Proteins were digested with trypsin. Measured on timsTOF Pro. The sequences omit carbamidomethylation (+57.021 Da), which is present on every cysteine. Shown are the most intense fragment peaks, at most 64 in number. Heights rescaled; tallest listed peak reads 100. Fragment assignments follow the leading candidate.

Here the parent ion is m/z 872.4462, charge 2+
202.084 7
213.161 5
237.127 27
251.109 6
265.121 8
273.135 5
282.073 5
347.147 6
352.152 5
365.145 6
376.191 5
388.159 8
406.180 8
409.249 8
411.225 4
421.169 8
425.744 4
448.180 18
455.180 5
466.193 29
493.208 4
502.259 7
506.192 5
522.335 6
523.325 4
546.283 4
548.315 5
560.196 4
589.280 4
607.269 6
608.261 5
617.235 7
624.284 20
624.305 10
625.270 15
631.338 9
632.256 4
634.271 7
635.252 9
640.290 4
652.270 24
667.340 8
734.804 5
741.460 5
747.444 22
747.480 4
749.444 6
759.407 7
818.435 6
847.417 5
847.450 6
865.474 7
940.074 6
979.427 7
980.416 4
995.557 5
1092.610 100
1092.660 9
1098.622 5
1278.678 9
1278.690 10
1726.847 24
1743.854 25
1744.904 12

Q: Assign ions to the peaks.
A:
- y3 +YVK, 409.249
- y4 +L, 522.335
- y6 +PQ, 747.444
- y8 +TF, 995.557
- y9 +P, 1092.610
- y10 +W, 1278.690
- b2 +TY, 265.121
- b3 +S, 352.152
- b4 +N, 466.193
- b5 +W, 652.270
- y10-NH3++, 631.338
- b4-H2O, 448.180
- b5-H2O, 634.271
- b5-NH3, 635.252
- b8-H2O, 979.427
- b8-NH3, 980.416
- a2, 237.127
- a5, 624.284
- int SN, 202.084
- int YSN, 365.145

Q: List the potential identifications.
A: {"TYSNWPTFPQLYVK": "99%"}

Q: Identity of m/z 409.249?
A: The peak at m/z 409.249 is the ion y3, which here means the last 3 residues (YVK), charge 1+.